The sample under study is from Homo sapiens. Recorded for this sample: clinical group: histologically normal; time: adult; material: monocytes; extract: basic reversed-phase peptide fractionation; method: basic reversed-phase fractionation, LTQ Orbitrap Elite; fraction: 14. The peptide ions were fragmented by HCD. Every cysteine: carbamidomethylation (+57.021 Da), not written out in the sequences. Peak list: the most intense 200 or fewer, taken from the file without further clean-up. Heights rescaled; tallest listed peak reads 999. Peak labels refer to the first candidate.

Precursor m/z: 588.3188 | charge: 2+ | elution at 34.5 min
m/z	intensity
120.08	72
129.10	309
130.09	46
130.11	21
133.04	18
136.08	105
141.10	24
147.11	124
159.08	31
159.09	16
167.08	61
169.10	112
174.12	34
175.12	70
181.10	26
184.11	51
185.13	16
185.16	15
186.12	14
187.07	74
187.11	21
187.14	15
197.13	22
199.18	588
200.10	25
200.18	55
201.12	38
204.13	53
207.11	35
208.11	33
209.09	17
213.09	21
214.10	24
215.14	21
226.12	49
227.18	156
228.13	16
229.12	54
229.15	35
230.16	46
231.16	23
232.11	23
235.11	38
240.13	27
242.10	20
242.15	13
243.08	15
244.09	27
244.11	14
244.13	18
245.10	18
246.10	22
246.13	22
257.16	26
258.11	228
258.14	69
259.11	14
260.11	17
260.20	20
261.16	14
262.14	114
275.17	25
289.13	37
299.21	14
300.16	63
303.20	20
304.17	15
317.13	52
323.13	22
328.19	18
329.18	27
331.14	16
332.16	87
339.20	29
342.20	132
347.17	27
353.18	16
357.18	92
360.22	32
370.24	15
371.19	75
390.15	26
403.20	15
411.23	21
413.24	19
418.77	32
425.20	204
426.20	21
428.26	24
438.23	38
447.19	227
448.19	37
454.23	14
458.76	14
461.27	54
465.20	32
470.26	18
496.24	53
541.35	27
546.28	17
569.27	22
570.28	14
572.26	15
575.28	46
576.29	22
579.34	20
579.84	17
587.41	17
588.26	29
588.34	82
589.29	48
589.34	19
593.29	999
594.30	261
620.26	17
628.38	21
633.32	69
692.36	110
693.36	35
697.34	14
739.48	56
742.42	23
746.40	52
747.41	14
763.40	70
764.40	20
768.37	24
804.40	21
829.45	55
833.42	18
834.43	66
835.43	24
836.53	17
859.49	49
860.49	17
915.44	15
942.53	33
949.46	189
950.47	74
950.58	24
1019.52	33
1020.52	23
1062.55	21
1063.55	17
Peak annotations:
| m/z | ion |
|---|---|
| 147.11 | y1 |
| 262.14 | y2 |
| 425.20 | y3 |
| 496.24 | y4 |
| 593.29 | y5 |
| 692.36 | y6 |
| 763.40 | y7 |
| 834.43 | y8 |
| 949.46 | y9 |
| 1062.55 | y10 |
| 227.18 | b2 |
| 342.20 | b3 |
| 413.24 | b4 |
| 129.10 | y1-H2O |
| 130.09 | y1-NH3 |
| 244.13 | y2-H2O |
| 575.28 | y5-H2O |
| 199.18 | a2 |
| 141.10 | internal PA-CO |
| 159.08 | internal DA-CO |
| 169.10 | internal PA |
| 187.07 | internal DA |
| 197.13 | internal VP |
| 201.12 | internal LD-CO |
| 207.11 | internal AY-CO |
| 229.12 | internal LD |
| 235.11 | internal AY |
| 242.15 | internal AAV |
| 258.11 | internal DAA |
| 300.16 | internal LDA |
| 332.16 | internal PAY |
| 339.20 | internal AAVP |
| 357.18 | internal DAAV |
| 371.19 | internal LDAA |
| 447.19 | internal PAYD |
| 136.08 | imm Y |
| 130.11 | y1-H2O 13C |
| 200.18 | a2 13C |
| 259.11 | internal DAA 13C |
| 426.20 | y3 13C |
| 448.19 | internal PAYD 13C |
| 576.29 | y5-H2O 13C |
| 594.30 | y5 13C |
| 693.36 | y6 13C |
| 764.40 | y7 13C |
| 835.43 | y8 13C |
| 950.47 | y9 13C |
| 1063.55 | y10 13C |
Candidates:
  LLDAAVPAYDK, probability 99%
Error: -0.3 ppm | Share of listed intensity explained: 66% | Cleavages seen: 10 of 10 | Taxon: Homo sapiens | Measured neutral mass: 1174.623 Da